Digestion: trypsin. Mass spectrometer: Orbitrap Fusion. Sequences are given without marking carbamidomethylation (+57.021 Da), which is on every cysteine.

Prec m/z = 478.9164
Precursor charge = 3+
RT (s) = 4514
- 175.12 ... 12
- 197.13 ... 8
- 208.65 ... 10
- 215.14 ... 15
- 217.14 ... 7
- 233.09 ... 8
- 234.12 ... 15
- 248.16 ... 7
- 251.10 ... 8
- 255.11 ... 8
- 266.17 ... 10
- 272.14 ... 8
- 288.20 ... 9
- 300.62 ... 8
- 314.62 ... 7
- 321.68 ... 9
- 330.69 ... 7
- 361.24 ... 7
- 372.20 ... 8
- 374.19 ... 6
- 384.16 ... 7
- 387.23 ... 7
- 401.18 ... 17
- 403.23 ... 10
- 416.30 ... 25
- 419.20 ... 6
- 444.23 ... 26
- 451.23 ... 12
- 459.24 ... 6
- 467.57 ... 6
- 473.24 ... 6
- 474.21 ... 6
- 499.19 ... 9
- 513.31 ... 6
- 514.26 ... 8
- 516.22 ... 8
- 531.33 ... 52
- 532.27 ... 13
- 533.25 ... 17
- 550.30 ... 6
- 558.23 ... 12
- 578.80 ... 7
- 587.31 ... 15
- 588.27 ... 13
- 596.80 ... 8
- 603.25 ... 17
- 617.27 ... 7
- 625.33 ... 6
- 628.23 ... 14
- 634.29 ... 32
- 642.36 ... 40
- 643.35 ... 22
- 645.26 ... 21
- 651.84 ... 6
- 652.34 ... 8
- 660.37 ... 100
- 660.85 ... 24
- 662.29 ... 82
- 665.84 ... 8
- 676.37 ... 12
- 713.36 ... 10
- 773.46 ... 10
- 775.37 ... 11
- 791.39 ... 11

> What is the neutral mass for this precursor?
1433.727 Da, calculated as (m/z − 1.00728) × 3.

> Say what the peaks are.
660.37 is y5; 662.29 is b5; 531.33 is y4; 642.36 is y5-H2O; 634.29 is a5; 416.30 is y3; 660.85 is y10++; 645.26 is b5-NH3; 533.25 is b4; 401.18 is internal-RDE; 234.12 is a2; 587.31 is y9++; 588.27 is b9++; 775.37 is b6; 266.17 is y4++; 208.65 is y3++; 773.46 is y6; 321.68 is y5-H2O++; 272.14 is internal-RD; 652.34 is y10-NH3++; 514.26 is internal-RDEI; 516.22 is b4-NH3; 387.23 is y6++; 578.80 is y9-NH3++; 330.69 is y5++; 513.31 is y4-H2O; 473.24 is precursor-NH3+++; 651.84 is y10-H2O++

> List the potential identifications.
NFRDEIEDRIK (0.99)

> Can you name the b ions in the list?
b4, b5, b6 and b9.

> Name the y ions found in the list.
y3, y4, y5, y6, y9 and y10.